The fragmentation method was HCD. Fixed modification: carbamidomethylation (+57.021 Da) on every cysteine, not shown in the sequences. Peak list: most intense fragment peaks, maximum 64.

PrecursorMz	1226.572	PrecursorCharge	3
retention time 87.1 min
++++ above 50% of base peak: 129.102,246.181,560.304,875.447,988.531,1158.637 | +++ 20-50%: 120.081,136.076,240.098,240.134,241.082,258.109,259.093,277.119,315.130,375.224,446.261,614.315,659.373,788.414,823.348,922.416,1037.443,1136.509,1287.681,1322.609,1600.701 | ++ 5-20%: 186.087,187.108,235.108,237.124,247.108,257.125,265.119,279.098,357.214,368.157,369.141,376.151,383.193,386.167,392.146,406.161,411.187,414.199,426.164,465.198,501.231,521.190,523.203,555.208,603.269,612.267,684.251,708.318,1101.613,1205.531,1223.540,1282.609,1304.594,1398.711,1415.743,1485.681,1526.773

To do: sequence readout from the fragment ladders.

The precursor sits at m/z 1226.572 with charge 3+, so the neutral mass is 3676.694 Da.

Stepping through the y ions from the C-terminus, beginning from water plus a proton (19.018):
y2 246.181: +227.163 = a gap that could be K + V
y3 375.224: +129.043 = E
y4 446.261: +71.037 = A
y5 560.304: +114.043 = N
y6 659.373: +99.069 = V
y7 788.414: +129.041 = E
y8 875.447: +87.033 = S
y9 988.531: +113.084 = L/I
y10 1101.613: +113.082 = L/I
y11 1158.637: +57.024 = G
y12 1287.681: +129.044 = E
y13 1415.743: +128.062 = Q
Difference between MH+ and the last y ion: 2261.96 = an unassigned stretch

For the b series, read from the N-terminus and start from a proton (1.007):
b2 265.119: +264.112 = a gap that could be T + Y
b4 523.203: +258.084 = a mass that would fit E + E
b6 708.318: +185.115 = a gap that could be G + K
b7 823.348: +115.030 = D
b8 922.416: +99.068 = V
b9 1037.443: +115.027 = D
b10 1136.509: +99.066 = V
b11 1223.540: +87.031 = S
b12 1322.609: +99.069 = V
b13 1485.681: +163.072 = Y
b14 1600.701: +115.020 = D

The complement of y 1415.743 lies 662.26 from b 1600.701: an unassigned stretch

What the steps support is <264.112><258.084><185.115>DVDVSVYD<662.26>QEGLLSEVNAE<227.163>; they leave the rest open. Leu and Ile weigh the same, so both are written L.

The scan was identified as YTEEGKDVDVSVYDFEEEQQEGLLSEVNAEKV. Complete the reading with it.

264.112 = YT (calculated 264.111)
258.084 = EE (calculated 258.085)
185.115 = GK (calculated 185.116)
662.26 = FEEEQ (calculated 662.255)
227.163 = KV (calculated 227.163)
Peptide mass: 3676.679 Da (calculated).

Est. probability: 0.99
Fragment ions: 120.081 -> Imm-F, 136.076 -> Imm-Y, 186.087 -> internal NA, 187.108 -> internal VS, 237.124 -> a2, 240.098 -> internal EQ-H2O, 241.082 -> internal EE-H2O, 246.181 -> y2, 247.108 -> b2-H2O, 257.125 -> internal QQ, 258.109 -> internal EQ, 259.093 -> internal EE, 265.119 -> b2, 277.119 -> internal FE, 279.098 -> internal YD, 315.130 -> internal QEG, 357.214 -> y3-H2O, 368.157 -> internal EQQ-H2O, 375.224 -> y3, 376.151 -> b3-H2O, 386.167 -> internal EQQ, 392.146 -> internal DFE, 406.161 -> internal FEE, 414.199 -> internal EVNA, 426.164 -> internal YDF, 446.261 -> y4, 465.198 -> internal SVYD, 521.190 -> internal DFEE, 523.203 -> b4, 555.208 -> internal YDFE, 560.304 -> y5, 603.269 -> b11-H2O²⁺, 659.373 -> y6, 708.318 -> b6, 788.414 -> y7, 823.348 -> b7, 875.447 -> y8, 922.416 -> b8, 988.531 -> y9, 1037.443 -> b9, 1101.613 -> y10, 1136.509 -> b10, 1158.637 -> y11, 1205.531 -> b11-H2O, 1223.540 -> b11, 1287.681 -> y12, 1304.594 -> b12-H2O, 1322.609 -> b12, 1398.711 -> y13-NH3, 1415.743 -> y13, 1485.681 -> b13, 1526.773 -> y14-NH3, 1600.701 -> b14